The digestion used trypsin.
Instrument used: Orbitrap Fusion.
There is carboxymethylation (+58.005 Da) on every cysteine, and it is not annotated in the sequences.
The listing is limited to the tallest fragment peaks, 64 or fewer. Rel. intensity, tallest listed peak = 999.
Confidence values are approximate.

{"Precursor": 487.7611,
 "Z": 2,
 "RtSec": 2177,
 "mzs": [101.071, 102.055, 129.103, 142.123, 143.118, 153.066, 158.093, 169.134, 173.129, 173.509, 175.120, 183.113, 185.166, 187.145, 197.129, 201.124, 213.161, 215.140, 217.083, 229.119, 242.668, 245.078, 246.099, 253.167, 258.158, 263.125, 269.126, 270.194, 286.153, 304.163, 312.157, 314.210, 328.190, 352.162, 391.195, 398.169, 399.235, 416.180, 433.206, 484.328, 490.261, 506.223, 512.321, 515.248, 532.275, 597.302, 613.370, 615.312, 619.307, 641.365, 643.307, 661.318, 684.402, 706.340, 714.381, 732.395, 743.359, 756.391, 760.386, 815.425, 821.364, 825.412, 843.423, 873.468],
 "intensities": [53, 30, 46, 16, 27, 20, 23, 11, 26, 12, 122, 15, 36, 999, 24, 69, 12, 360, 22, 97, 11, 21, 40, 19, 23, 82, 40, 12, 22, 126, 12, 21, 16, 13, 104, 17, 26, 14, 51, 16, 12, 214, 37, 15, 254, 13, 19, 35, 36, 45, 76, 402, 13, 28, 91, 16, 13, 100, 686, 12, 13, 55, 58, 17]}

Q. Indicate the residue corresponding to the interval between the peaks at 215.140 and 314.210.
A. The gap equals 99.070 and corresponds to valine (V), which has a residue mass of 99.068.

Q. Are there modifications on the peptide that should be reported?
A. Yes. The peptide carries the following: formylation on T7.

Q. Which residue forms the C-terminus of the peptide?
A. Arginine (R)

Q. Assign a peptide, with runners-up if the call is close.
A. TLVEVET[+27.9949]R [probable]

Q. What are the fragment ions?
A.
m/z 102.055: imm. E
m/z 158.093: y1-NH3+
m/z 175.120: y1+
m/z 185.166: int LV-CO
m/z 187.145: a2+
m/z 197.129: b2-H2O+
m/z 201.124: int VE-CO
m/z 213.161: int LV
m/z 215.140: b2+
m/z 229.119: int VE
m/z 286.153: y2-H2O+
m/z 304.163: y2+
m/z 314.210: b3+
m/z 328.190: int VEV
m/z 416.180: y3-NH3+
m/z 433.206: y3+
m/z 515.248: y4-NH3+
m/z 532.275: y4+
m/z 643.307: y5-H2O+
m/z 661.318: y5+
m/z 743.359: y6-NH3+
m/z 760.386: y6+
m/z 873.468: y7+

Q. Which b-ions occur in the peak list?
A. b2 and b3.